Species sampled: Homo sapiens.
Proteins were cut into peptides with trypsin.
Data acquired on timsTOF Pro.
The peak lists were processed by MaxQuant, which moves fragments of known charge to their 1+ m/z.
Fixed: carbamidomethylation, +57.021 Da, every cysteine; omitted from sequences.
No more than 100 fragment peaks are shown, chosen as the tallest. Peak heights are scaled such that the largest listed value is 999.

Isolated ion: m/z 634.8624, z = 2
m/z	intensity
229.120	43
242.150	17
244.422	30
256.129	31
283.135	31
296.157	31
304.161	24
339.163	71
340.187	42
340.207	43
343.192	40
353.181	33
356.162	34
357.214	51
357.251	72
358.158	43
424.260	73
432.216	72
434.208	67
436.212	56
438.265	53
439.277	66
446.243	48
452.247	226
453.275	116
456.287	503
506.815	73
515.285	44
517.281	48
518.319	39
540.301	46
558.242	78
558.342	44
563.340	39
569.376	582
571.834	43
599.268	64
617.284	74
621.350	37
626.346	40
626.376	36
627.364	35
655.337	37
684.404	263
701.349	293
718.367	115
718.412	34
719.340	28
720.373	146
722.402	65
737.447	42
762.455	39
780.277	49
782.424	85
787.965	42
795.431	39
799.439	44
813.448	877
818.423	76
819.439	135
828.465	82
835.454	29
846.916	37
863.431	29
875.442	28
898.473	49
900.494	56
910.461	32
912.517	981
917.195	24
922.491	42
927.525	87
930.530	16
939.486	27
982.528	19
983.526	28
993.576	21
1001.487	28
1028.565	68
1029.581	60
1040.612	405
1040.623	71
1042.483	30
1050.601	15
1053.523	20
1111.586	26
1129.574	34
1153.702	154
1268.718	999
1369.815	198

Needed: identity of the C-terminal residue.
Arginine, symbol R.

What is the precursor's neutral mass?
Take the m/z, subtract 1.00728, multiply what remains by 2, and you get 1267.710 Da.

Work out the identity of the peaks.
precursor 1268.718, y8 912.517, b7 813.448, y5 569.376, b4 456.287, y9 1040.612, y6 684.404, y10 1153.702, b4-H2O 438.265, b3 357.214, b2 229.120, b3-NH3 340.187, precursor-NH3^2+ 626.346, b7-H2O 795.431

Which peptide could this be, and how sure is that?
DLKVEDIPLAR
Reliability: 99%

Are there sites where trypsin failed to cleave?
It contains 1, located after K3.